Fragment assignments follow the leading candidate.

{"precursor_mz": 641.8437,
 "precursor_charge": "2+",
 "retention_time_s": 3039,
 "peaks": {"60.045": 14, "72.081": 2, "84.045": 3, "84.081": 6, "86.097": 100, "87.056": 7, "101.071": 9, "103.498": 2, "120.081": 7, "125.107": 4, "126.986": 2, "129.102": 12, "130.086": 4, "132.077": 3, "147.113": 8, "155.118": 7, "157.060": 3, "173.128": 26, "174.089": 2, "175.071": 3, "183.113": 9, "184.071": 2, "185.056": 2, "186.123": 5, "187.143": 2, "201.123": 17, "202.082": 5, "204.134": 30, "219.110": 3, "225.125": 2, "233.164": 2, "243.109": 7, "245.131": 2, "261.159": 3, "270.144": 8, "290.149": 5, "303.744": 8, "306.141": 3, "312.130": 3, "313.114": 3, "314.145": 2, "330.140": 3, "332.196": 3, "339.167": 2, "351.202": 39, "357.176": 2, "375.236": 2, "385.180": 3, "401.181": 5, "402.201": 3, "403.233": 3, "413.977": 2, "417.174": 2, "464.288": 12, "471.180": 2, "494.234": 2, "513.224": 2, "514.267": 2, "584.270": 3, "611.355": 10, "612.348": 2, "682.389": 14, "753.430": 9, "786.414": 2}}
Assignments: 147.113 y1 +K, 204.134 y2 +G, 351.202 y3 +F, 464.288 y4 +I, 611.355 y5 +F, 682.389 y6 +A, 753.430 y7 +A, 201.123 b2 +LS, 402.201 b4 +SN, 129.102 y1-H2O, 130.086 y1-NH3, 186.123 y2-H2O, 183.113 b2-H2O, 270.144 b3-H2O, 584.270 b6-NH3, 173.128 a2, 157.060 SS-H2O internal, 174.089 SN-CO internal, 175.071 SS internal, 184.071 SN-H2O internal, 202.082 SN internal, 233.164 FI-CO internal, 243.109 NQ internal, 261.159 FI internal, 290.149 AAF internal, 312.130 SNQ-H2O internal, 314.145 NQA internal, 330.140 SNQ internal, 332.196 AFI internal, 385.180 NQAA internal, 401.181 SNQA internal, 403.233 AAFI internal, 417.174 SSNQ internal, 60.045 S immonium, 84.045 Q-NH3 immonium, 84.081 K-NH3 immonium, 86.097 L/I immonium, 87.056 N immonium, 101.071 Q immonium, 120.081 F immonium
Candidate: LSSNQAAFIFGK
Match probability: 0.99
Modified residues: none; Molecular formula: C59H91N15O17; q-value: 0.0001; From protein: Beta sliding clamp (dnaN, A0A3F3HG34); Protein's organism: Fructobacillus tropaeoli

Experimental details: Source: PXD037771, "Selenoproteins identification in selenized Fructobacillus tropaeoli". Sample species: Fructobacillus tropaeoli. Sample details: strain: CRL 2034; material: cell-free extract; medium: MRSf; time: 24 h growth; extract: size-exclusion chromatography selenium peak fraction, trypsin digest. Cleavage enzyme: trypsin. Instrument: Q Exactive HF (fragmentation by HCD).